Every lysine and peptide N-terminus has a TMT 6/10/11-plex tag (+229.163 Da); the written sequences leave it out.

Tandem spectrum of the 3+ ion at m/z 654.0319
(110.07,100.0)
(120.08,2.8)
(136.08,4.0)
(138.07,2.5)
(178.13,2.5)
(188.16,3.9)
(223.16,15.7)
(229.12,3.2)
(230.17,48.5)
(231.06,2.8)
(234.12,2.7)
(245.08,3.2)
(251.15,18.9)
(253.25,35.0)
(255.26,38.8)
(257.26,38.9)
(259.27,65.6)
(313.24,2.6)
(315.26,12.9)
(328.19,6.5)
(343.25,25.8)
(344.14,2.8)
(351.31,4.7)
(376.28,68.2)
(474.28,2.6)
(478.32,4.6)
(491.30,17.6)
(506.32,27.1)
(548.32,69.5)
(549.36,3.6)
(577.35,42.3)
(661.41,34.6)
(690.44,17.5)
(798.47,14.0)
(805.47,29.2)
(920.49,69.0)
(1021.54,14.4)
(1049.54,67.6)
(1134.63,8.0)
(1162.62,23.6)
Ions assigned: 376.28 [y1], 491.30 [y2], 548.32 [y3], 661.41 [y4], 798.47 [y5], 343.25 [b1], 506.32 [b2], 577.35 [b3], 690.44 [b4], 805.47 [b5], 920.49 [b6], 1049.54 [b7], 1162.62 [b8], 474.28 [y2-NH3], 315.26 [a1], 478.32 [a2], 549.36 [a3], 1021.54 [a7], 1134.63 [a8], 223.16 [internal LH-CO], 229.12 [internal LD], 231.06 [internal DD], 245.08 [internal DE], 251.15 [internal LH], 344.14 [internal LDD], 110.07 [immonium H], 136.08 [immonium Y], 230.17 [intact tag]
First choice: LYALDDELHLGN(deam)K (confidence 99%)
Molecular formula: C83[13C]8H144N18[15N]2O27
Theoretical neutral mass: 1959.0719 Da
Mass error: +1.0 ppm
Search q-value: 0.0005
Species: Pisum sativum
Measured neutral mass: 1959.074 Da
Order taken from the database: none

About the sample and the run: This sample is of Lathyrus oleraceus subsp. oleraceus origin. Experimental condition: material: seed protein isolate. The digestion used trypsin. Note that the instrument was Q Exactive.